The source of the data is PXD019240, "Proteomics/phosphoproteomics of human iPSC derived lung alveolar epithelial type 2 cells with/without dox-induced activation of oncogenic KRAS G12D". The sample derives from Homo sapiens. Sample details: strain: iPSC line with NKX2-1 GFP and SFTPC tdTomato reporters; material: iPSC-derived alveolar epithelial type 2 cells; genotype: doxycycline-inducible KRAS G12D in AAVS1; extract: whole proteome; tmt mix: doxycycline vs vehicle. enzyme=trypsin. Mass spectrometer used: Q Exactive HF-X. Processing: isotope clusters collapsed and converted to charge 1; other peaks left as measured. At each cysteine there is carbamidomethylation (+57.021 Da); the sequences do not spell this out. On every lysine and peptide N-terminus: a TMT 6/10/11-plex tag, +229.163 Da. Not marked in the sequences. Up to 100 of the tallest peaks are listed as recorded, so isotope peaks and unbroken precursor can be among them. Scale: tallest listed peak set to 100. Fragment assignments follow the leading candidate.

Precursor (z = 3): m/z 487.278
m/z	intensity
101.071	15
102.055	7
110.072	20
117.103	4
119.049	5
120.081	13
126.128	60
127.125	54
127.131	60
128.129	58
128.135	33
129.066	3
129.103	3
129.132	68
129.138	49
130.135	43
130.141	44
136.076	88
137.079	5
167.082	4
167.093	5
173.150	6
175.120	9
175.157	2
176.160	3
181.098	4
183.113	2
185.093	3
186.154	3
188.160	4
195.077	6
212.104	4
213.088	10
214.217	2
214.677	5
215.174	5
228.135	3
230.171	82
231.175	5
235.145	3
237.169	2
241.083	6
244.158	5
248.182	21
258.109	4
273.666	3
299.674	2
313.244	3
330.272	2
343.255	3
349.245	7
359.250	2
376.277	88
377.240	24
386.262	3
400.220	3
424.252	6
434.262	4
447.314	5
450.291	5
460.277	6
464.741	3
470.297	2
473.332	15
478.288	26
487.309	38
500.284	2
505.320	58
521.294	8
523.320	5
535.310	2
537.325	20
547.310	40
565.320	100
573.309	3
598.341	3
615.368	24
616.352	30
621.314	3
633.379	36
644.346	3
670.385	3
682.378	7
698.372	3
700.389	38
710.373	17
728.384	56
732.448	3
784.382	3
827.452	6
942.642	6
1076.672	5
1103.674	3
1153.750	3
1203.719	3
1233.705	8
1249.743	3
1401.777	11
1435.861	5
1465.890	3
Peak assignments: y1 376.277, y2 505.320, y3 633.379, y4 732.448, b1 377.240, b2 478.288, b3 565.320, b4 728.384, b5 827.452, y1-NH3 359.250, y2-H2O 487.309, y2-H2O^2 244.158, y3-H2O 615.368, y3-NH3 616.352, b2-H2O 460.277, b3-H2O 547.310, b4-H2O 710.373, a1 349.245, a2 450.291, a3 537.325, a4 700.389, int(VQ) 228.135, int(QE) 258.109, imm(Q) 101.071, imm(E) 102.055, imm(F) 120.081, imm(Y) 136.076, cleaved tag 230.171, reporter ion 126.128, reporter ion 127.125, reporter ion 127.131, reporter ion 128.129, reporter ion 128.135, reporter ion 129.132, reporter ion 129.138, reporter ion 130.135, reporter ion 130.141, imm(Y) isotope 137.079, cleaved tag isotope 231.175
Candidate sequences:
1. FTSYVQEK (confidence 99%)
Theoretical neutral mass: 1458.8124 Da | Bonds covered: 7 of 7 | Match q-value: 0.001 | Protein: Ceramide transfer protein (CERT1, Q9Y5P4) | Residues: 609-616 | Order taken from the database: none